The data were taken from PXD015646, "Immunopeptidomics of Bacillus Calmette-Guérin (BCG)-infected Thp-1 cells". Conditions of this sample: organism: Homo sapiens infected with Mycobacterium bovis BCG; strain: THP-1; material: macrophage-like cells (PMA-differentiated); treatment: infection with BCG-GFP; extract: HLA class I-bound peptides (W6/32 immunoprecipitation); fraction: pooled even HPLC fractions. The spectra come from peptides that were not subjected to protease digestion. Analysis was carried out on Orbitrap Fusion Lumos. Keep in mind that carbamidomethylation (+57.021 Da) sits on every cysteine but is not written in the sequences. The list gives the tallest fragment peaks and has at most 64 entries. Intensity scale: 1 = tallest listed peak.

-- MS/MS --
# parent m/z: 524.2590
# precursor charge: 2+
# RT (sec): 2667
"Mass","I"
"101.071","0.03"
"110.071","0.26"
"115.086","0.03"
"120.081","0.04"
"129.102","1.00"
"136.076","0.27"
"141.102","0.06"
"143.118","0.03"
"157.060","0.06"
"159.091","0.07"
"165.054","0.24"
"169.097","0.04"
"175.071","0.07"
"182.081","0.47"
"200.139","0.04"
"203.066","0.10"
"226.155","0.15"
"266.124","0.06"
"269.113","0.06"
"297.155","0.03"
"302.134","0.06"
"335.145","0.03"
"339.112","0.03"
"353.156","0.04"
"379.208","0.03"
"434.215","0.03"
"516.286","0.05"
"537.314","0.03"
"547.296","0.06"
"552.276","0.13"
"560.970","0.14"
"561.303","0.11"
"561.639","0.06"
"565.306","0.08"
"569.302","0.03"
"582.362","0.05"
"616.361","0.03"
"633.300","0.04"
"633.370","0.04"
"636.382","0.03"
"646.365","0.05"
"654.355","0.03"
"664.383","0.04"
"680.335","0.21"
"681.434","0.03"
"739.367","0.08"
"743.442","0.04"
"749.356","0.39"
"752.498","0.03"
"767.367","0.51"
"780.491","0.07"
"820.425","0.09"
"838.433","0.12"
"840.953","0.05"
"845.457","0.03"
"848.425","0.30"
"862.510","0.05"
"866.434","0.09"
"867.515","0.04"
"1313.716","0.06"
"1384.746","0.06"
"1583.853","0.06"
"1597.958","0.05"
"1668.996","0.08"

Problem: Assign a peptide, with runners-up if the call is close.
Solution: SDVIHQSVY
P(correct): 99%

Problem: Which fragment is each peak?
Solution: 767.367 -> b(7), 182.081 -> y(1), 749.356 -> b(7)-H2O, 848.425 -> b(8)-H2O, 136.076 -> immonium Y, 110.071 -> immonium H, 680.335 -> b(6), 552.276 -> b(5), 203.066 -> b(2), 866.434 -> b(8), 739.367 -> a(7), 175.071 -> a(2), 302.134 -> b(3), 266.124 -> internal HQ, 353.156 -> internal HQS, 633.300 -> y(5), 845.457 -> y(7), 379.208 -> internal IHQ, 101.071 -> immonium Q, 335.145 -> internal HQS-H2O

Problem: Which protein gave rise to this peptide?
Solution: Aryl hydrocarbon receptor (AHR, P35869, Homo sapiens), residues 151 to 159.

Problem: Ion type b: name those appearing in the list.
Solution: b2, b3, b5, b6, b7 and b8.

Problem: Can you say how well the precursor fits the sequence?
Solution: The computed m/z is 524.2589; the error is therefore +0.2 ppm.